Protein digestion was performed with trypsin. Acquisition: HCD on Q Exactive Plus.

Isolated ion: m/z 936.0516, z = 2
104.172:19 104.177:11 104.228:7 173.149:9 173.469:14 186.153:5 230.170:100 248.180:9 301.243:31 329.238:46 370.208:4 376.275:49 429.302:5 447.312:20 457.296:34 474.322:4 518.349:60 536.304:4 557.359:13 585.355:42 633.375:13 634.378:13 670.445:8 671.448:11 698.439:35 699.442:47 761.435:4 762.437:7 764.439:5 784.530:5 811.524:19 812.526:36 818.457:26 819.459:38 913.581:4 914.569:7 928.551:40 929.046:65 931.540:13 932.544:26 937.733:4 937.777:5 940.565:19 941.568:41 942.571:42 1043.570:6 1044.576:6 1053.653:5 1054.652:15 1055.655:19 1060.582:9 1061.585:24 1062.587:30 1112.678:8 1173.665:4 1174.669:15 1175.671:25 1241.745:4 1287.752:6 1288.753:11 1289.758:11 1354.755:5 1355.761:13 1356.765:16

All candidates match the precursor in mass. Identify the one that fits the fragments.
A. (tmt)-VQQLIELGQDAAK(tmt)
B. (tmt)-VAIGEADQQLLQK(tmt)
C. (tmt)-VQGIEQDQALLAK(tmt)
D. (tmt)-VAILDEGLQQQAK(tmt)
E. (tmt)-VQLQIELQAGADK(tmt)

Option A.

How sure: very strong
Fragment annotation: intact tag 230.170, y3 518.349, y1 376.275, b1 329.238, b3 585.355, b4 698.439, b2 457.296, a1 301.243, y6 818.457, y2 447.312, b5 811.524, b6 940.565, y7 931.540, a3 557.359, y4 633.375, y8 1060.582, a4 670.445, b7 1053.653, a2 429.302, y5 761.435, internal QQL 370.208, y9 1173.665